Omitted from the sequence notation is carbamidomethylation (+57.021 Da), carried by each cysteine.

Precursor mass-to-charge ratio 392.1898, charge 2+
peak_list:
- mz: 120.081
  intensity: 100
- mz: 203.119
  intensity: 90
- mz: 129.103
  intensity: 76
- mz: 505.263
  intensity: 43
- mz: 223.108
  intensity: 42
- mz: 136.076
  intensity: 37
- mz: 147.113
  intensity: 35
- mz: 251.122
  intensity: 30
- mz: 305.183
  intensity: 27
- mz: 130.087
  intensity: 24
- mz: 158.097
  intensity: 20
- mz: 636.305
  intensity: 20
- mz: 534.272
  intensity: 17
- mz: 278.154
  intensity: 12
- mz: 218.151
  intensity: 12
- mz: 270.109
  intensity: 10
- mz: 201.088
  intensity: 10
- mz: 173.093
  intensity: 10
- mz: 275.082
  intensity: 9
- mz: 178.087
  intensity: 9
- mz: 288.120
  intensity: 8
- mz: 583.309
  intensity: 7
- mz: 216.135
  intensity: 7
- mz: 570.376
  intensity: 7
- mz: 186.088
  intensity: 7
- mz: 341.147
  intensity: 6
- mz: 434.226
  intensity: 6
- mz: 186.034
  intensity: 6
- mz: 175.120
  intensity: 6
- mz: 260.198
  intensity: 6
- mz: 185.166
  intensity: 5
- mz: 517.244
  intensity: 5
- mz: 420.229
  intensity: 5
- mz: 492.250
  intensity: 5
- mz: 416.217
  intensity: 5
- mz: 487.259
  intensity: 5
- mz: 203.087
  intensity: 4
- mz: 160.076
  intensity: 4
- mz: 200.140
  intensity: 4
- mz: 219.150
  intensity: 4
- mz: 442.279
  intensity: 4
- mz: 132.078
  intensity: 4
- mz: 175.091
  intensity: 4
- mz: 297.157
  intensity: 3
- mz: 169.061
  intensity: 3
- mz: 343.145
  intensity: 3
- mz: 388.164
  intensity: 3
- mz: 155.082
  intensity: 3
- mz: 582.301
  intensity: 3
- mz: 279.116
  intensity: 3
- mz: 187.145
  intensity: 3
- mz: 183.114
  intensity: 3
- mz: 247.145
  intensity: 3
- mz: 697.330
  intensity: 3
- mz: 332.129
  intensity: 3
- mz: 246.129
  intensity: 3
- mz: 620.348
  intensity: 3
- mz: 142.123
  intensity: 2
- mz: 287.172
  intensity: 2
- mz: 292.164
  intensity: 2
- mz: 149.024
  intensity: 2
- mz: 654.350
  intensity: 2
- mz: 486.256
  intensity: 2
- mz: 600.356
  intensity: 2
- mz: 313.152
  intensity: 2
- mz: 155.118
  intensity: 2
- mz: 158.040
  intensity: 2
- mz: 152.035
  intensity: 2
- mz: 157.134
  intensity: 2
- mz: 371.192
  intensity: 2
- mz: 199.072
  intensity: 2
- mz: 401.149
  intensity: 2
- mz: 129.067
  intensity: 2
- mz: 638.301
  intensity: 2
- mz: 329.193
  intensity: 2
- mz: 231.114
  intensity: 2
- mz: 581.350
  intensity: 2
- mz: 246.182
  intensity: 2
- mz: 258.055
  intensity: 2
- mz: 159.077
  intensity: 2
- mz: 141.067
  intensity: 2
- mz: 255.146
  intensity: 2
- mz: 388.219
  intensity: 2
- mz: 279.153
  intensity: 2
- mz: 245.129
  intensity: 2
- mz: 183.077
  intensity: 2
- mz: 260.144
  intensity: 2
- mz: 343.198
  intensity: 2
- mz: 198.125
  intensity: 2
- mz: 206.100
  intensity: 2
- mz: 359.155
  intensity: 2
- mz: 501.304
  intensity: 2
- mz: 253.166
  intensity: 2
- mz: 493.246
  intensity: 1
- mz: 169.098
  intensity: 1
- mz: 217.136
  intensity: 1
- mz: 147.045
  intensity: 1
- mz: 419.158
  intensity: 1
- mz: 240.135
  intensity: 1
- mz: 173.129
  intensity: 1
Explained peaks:
147.113: y1 +K
218.151: y2 +A
305.183: y3 +S
434.226: y4 +E
505.263: y5 +A
636.305: y6 +M
279.116: b2 +FM
129.103: y1-H2O
130.087: y1-NH3
200.140: y2-H2O
287.172: y3-H2O
416.217: y4-H2O
251.122: a2
270.109: int AES-H2O
288.120: int AES
332.129: int MAE
359.155: int AESA
419.158: int MAES
120.081: immonium F
Best candidate: FMAESAK (confident, 99%)
Formula: C34H54N8O11S | Intensity explained: 47% | Bonds covered: 6 of 6

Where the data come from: Conditions of this sample: organism: Clostridium kluyveri-dominated enrichment culture; material: cell pellet; medium: mineral medium. Digested with trypsin. Spectra from Q Exactive, fragmentation method HCD.